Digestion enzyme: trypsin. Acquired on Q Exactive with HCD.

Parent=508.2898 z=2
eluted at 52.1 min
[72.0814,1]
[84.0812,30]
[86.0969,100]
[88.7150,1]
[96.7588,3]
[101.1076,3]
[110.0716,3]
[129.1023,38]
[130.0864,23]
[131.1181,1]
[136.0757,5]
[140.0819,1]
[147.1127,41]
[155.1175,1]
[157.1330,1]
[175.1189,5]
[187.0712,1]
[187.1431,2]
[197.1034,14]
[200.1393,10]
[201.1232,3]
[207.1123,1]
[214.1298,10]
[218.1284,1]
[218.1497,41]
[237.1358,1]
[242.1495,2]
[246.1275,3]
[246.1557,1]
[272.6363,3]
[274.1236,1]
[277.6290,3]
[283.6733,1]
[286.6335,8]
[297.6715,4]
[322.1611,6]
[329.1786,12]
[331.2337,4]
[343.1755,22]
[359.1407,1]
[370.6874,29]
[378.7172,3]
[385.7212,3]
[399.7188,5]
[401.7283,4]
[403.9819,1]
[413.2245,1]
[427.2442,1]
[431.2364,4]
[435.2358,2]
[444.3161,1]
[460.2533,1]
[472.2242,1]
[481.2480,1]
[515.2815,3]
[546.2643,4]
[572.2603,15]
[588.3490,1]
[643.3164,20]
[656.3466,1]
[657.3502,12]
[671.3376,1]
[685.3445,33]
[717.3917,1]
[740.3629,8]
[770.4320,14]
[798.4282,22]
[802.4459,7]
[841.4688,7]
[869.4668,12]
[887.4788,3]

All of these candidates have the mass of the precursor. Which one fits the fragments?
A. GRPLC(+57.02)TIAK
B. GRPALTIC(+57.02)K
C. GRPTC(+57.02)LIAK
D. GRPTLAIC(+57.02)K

Candidate C, GRPTC(+57.02)LIAK. b and y ion matches: 12 for A, 6 for B, 15 for C and 6 for D.

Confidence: high, 99%
Annotated peaks: imm. L/I (86.0969); y2 (218.1497); y1 (147.1127); y1-H2O (129.1023); b6 (685.3445); imm. K-NH3 (84.0812); y1-NH3 (130.0864); b6++ (343.1755); b7 (798.4282); b5 (572.2603); a7 (770.4320); b2-NH3 (197.1034); b8 (869.4668); a6 (657.3502); y2-H2O (200.1393); b2 (214.1298); b5++ (286.6335); y7 (802.4459); a8 (841.4688); b7++ (399.7188); y3 (331.2337); y7++ (401.7283); y2-NH3 (201.1232); b5-H2O++ (277.6290); internal C(+57.02)L-CO (246.1275); imm. K (101.1076); b8++ (435.2358); internal PTC(+57.02)L (472.2242); internal PTC(+57.02) (359.1407); internal PTC(+57.02)LIA (656.3466); y4 (444.3161); internal C(+57.02)L (274.1236)